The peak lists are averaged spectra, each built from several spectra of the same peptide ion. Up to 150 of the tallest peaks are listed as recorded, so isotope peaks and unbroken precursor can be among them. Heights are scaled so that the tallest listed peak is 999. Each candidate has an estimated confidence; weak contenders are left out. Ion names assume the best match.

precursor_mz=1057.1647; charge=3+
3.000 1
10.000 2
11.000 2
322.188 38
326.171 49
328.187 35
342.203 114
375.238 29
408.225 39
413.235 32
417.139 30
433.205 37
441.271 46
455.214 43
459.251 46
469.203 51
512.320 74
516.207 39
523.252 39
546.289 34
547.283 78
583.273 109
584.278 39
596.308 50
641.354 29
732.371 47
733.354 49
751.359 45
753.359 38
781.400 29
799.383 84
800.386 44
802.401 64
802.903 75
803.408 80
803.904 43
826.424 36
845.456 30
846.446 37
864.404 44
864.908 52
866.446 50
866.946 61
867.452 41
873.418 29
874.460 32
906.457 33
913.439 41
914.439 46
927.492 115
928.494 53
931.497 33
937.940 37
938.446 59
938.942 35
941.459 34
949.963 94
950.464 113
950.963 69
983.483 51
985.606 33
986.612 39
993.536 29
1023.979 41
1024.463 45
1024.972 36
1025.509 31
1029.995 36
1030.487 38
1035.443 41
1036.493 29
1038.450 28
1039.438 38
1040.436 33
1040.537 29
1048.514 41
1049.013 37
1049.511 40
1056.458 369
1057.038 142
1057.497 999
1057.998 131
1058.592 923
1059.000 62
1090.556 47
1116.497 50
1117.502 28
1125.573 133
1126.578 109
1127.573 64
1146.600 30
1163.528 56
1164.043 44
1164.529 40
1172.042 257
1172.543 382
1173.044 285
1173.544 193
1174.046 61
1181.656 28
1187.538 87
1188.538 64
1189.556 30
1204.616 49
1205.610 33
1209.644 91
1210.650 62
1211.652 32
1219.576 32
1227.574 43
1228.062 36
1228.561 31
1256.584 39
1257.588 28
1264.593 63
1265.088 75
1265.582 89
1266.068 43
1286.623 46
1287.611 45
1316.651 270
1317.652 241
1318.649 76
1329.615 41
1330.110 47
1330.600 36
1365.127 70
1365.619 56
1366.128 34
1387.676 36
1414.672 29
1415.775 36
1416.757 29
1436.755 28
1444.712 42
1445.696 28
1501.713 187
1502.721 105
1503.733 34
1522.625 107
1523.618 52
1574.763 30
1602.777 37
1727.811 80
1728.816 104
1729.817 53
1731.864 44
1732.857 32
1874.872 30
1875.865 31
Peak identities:
y2: 322.188
y3: 459.251
y4: 596.308
y6: 873.418
y8: 1116.497
y9: 1187.538
y10: 1286.623
y14: 1727.811
y14++: 864.404
y15: 1874.872
y15++: 937.940
y17++: 1023.979
y20++: 1172.042
y23++: 1329.615
y24++: 1365.127
y25++: 1414.672
b3: 342.203
b4: 441.271
b5: 512.320
b6: 641.354
y21-H2O++: 1227.574
y22-NH3++: 1256.584
b9-H2O: 906.457
int. VEV: 328.187
int. PAQGD: 469.203
y14++ 13C: 864.908
y15++ 13C: 938.446
y15++ 13C2: 938.942
y8 13C: 1117.502
y20++ 13C: 1172.543
y20++ 13C2: 1173.044
y20++ 13C3: 1173.544
y9 13C: 1188.538
y9 13C2: 1189.556
y21-H2O++ 13C: 1228.062
y21-H2O++ 13C2: 1228.561
y10 13C: 1287.611
y23++ 13C: 1330.110
y23++ 13C2: 1330.600
y24++ 13C: 1365.619
y24++ 13C2: 1366.128
y14 13C: 1728.816
y14 13C2: 1729.817
y15 13C: 1875.865
Interpretation: LVEVAEGQ(deam)PAQGDFPAC(cam)LVANENYHHFR
ID confidence: 50%
Could also be: LVEVAEGQPAQGDFPAC(cam)LVAN(deam)ENYHHFR [40%]; LVEVAEGQPAQ(deam)GDFPAC(cam)LVANENYHHFR [5%]

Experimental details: Organism: Escherichia coli. The peptide ions were fragmented by HCD.